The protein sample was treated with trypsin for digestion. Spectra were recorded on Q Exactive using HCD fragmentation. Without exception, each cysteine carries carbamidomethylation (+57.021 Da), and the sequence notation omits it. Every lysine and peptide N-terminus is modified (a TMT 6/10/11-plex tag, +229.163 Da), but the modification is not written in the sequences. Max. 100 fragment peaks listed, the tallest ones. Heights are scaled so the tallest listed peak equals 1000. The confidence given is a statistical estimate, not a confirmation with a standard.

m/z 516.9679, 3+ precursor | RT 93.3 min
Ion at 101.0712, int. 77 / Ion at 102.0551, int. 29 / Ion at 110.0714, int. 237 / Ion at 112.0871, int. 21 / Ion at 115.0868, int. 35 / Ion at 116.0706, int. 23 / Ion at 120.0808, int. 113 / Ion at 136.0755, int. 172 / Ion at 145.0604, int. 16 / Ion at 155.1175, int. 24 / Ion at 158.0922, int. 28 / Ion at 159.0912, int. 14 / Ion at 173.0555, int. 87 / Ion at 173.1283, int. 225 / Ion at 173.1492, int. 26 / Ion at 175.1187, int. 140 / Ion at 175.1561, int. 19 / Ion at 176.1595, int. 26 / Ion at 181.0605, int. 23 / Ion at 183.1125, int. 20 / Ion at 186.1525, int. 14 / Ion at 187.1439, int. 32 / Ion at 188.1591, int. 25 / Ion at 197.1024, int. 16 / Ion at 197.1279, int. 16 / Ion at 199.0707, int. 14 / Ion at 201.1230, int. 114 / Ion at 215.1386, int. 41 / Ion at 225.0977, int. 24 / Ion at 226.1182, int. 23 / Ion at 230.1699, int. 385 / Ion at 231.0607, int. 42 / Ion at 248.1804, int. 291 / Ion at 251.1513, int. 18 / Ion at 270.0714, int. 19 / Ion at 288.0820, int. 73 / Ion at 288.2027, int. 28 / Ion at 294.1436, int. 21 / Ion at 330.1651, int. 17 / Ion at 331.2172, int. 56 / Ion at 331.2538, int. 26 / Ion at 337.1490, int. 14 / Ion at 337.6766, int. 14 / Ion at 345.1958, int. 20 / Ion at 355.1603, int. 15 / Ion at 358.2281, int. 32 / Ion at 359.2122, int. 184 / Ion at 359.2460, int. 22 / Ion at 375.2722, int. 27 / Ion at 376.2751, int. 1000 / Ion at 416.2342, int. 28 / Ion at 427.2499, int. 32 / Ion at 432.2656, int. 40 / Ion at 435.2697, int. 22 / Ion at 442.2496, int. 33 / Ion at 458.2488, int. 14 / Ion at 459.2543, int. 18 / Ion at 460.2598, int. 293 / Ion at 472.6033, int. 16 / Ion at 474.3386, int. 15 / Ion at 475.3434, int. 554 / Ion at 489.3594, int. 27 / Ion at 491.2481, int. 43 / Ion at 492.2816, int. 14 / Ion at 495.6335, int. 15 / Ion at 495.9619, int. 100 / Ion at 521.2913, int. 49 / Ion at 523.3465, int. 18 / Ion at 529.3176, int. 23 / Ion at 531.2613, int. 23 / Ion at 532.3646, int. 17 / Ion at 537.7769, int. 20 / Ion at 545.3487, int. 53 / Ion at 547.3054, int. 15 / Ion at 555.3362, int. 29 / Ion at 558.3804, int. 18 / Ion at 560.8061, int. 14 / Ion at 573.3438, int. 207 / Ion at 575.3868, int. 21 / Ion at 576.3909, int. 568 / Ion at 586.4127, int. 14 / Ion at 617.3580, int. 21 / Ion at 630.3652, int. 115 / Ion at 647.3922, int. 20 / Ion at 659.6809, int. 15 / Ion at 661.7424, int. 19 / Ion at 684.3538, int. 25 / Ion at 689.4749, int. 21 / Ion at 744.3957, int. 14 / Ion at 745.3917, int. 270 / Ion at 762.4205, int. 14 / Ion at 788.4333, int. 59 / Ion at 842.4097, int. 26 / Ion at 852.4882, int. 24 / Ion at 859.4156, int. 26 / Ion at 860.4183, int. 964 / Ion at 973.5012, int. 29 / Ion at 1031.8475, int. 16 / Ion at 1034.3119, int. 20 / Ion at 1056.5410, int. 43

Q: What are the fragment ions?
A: 376.2751 is y1 +K; 475.3434 is y2 +V; 576.3909 is y3 +T; 689.4749 is y4 +I; 359.2122 is b1 +E; 460.2598 is b2 +T; 573.3438 is b3 +L; 630.3652 is b4 +G; 745.3917 is b5 +D; 860.4183 is b6 +D; 973.5012 is b7 +I; 359.2460 is y1-17; 558.3804 is y3-18; 442.2496 is b2-18; 555.3362 is b3-18; 842.4097 is b6-18; 1056.5410 is b8-18; 331.2172 is a1; 432.2656 is a2; 545.3487 is a3; 145.0604 is internal GD-28; 173.0555 is internal GD; 173.1283 is internal TV-28; 183.1125 is internal TV-18; 187.1439 is internal TL-28; 197.1279 is internal TL-18; 201.1230 is internal TV; 215.1386 is internal TL; 231.0607 is internal DD; 288.0820 is internal GDD; 330.1651 is internal DIT; 102.0551 is E immonium; 230.1699 is whole tag

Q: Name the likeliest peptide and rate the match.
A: ETLGDDITVK [0.99]